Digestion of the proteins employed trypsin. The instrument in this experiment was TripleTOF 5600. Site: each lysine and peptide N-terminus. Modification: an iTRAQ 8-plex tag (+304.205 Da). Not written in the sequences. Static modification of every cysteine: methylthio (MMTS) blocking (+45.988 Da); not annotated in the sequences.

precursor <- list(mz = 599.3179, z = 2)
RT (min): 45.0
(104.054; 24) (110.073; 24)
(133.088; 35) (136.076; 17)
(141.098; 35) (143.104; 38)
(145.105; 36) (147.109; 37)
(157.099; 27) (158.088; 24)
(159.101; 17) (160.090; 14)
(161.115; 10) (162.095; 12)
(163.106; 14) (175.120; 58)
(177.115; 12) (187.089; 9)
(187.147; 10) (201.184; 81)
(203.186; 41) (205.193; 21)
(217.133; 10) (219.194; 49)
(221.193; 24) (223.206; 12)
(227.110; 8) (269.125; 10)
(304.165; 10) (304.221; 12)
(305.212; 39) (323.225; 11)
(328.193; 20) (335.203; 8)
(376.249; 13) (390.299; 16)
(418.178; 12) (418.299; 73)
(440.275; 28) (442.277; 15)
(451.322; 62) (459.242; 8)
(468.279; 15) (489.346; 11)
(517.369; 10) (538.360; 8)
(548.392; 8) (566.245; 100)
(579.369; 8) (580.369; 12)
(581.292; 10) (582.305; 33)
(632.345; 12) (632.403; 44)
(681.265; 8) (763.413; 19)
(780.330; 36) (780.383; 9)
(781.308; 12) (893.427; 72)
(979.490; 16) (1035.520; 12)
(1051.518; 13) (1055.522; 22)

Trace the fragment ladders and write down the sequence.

Precursor record: m/z 599.3179 | charge 2+ | neutral mass 1196.621 Da.

The y series goes from the C-terminus, and its starting value is water plus a proton (19.018):
y1 175.120: +156.102 = R
y2 304.165: +129.045 = E
y4 566.245: +262.080 = possibly C(+45.99) + L/I, or D + F, or D + M(+15.99), or M + M (order not shown)
y5 681.265: +115.020 = D
y6 780.330: +99.065 = V
Last y ion to whole peptide (MH+): 417.30 = L/I with the terminal +304.21

The b series is read from the N-terminus and starts from a proton (1.007):
b1 418.299: +417.292 = L/I with the terminal +304.21
b2 517.369: +99.070 = V
b3 632.403: +115.034 = D

So far the sequence reads LVD{262.080}ER, with masses in place of the unread parts. Mass does not tell L from I, so L stands for either.

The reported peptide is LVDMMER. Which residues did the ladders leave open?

- MM: calculated 262.081, observed 262.080
Its calculated mass is 1196.620 Da, and the precursor gives 1196.621.

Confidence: strong
Interpreted peaks: immonium M (104.054) | y1 (175.120) | y2 (304.165) | intact tag (305.212) | a1 (390.299) | y3-NH3 (418.178) | b1 (418.299) | b2 (517.369) | y4 (566.245) | b3 (632.403) | y5 (681.265) | y6 (780.330)